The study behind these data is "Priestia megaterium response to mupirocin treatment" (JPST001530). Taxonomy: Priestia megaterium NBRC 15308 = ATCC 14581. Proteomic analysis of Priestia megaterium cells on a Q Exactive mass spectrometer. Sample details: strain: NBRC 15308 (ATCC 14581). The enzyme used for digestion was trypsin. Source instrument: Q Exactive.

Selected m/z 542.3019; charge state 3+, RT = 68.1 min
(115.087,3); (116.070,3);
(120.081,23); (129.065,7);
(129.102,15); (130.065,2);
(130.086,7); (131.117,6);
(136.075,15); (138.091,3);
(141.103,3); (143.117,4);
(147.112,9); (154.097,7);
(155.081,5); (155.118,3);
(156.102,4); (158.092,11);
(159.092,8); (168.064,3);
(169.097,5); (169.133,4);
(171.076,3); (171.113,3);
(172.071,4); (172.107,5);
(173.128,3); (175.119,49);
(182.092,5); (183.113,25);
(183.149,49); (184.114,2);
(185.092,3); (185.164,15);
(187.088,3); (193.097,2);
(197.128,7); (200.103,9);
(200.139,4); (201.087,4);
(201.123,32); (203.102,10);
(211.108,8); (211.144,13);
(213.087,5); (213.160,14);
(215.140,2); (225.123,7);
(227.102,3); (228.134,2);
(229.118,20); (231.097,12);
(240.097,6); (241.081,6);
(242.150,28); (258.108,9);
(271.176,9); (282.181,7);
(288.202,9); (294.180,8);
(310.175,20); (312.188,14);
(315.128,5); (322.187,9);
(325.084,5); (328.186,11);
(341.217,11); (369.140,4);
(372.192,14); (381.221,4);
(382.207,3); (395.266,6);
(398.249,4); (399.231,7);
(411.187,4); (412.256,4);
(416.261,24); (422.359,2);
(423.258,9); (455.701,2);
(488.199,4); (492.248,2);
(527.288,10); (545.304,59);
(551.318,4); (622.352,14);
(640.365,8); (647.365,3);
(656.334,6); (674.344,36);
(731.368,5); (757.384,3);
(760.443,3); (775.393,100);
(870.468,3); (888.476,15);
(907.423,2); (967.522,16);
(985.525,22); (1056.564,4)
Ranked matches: {"EVVLQAPITEEQIR": "99%"}
Chemical formula: C71H121N19O24; Monoisotopic mass: 1623.8832 Da; Intensity explained: 70%; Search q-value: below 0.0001; Source protein: Fumarate hydratase class I (BG04_2678, A0A0B6ASM6); Order not shown by the fragments: E1-V2, L4-Q5
Matched peaks: y6 = 775.393; y4 = 545.304; internal PI-CO = 183.149; y1 = 175.119; y5 = 674.344; a2 = 201.123; internal LQ = 242.150; y3 = 416.261; y8 = 985.525; b2 = 229.118; b3-H2O = 310.175; y8-H2O = 967.522; internal VL-CO = 185.164; y7 = 888.476; b6-H2O = 622.352; internal VL = 213.160; internal PI = 211.144; internal TE = 231.097; b3 = 328.186; internal VLQ = 341.217; y1-NH3 = 158.092; internal TE-CO = 203.102; y4-H2O = 527.288; internal EQ = 258.108; y2 = 288.202; b4-H2O = 423.258; internal QA = 200.103; y2-NH3 = 271.176; b6 = 640.365; b2-H2O = 211.108; internal API = 282.181; y3-NH3 = 399.231; internal IT-H2O = 197.128; y5-H2O = 656.334; internal EQ-H2O = 240.097; internal TE-H2O = 213.087; internal AP = 169.097; internal QA-CO = 172.107; internal TEEQ = 488.199; internal VLQA = 412.256; y3-H2O = 398.249; b5-H2O = 551.318; y9 = 1056.564; internal AP-CO = 141.103; y7-H2O = 870.468; y6-H2O = 757.384; internal IT = 215.140